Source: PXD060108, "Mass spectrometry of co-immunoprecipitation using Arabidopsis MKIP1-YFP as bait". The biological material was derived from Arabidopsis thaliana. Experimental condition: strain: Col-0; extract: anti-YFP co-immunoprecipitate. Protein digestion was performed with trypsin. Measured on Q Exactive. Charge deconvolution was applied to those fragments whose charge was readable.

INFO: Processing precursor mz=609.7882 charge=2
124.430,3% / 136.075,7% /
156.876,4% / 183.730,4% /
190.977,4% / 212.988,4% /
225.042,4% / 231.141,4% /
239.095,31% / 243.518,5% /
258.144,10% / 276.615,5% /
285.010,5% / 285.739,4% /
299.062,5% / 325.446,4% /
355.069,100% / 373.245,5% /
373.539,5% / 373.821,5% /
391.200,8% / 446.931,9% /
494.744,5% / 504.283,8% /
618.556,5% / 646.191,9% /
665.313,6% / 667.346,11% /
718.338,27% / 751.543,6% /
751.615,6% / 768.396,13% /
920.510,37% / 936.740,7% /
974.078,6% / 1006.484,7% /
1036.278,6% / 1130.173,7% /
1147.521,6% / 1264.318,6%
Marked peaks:
m/z 391.200: y3
m/z 504.283: y4
m/z 667.346: y5
m/z 768.396: y6
m/z 494.744: y8++
m/z 136.075: imm(Y)
Likeliest peptide: ETGYTYIM(ox)PK
P(correct): 90%
Other candidates: none close
Modifications: oxidation on M8; Elemental formula: C55H83N11O18S; Precursor error: -1.6 ppm; Neutral mass: 1217.562 Da